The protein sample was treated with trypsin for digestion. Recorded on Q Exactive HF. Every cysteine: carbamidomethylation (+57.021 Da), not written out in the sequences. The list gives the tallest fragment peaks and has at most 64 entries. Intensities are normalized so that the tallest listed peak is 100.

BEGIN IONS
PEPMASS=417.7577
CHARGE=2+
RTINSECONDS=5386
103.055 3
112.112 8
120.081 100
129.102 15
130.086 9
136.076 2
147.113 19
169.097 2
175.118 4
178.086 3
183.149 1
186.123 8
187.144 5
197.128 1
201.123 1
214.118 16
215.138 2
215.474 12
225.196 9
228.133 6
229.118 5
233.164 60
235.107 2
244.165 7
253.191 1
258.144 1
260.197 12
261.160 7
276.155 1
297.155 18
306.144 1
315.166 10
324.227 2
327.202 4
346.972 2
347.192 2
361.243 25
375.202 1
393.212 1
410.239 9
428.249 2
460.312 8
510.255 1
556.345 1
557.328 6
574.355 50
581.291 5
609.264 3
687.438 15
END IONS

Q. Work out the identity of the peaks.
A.
immonium F 120.081
y(1)-H2O 129.102
y(1)-NH3 130.086
y(1) 147.113
internal NV-CO 186.123
internal TL-CO 187.144
internal TL-H2O 197.128
internal VT 201.123
internal NV 214.118
internal TL 215.138
internal IN 228.133
a(2) 233.164
y(2) 260.197
b(2) 261.160
internal NVT-H2O 297.155
internal NVT 315.166
internal INV 327.202
y(3) 361.243
b(3) 375.202
internal INVT 428.249
y(4) 460.312
y(5)-H2O 556.345
y(5)-NH3 557.328
y(5) 574.355
y(6) 687.438

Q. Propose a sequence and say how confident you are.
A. FINVTLK
Match confidence: 99%

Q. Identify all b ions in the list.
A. b2 and b3.

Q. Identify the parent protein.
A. Small ribosomal subunit protein uS8 (rpsH, B9L6L9, Nautilia profundicola), residues 58 to 64.

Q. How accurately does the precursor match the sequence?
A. Computed m/z 417.7578, giving -0.3 ppm error.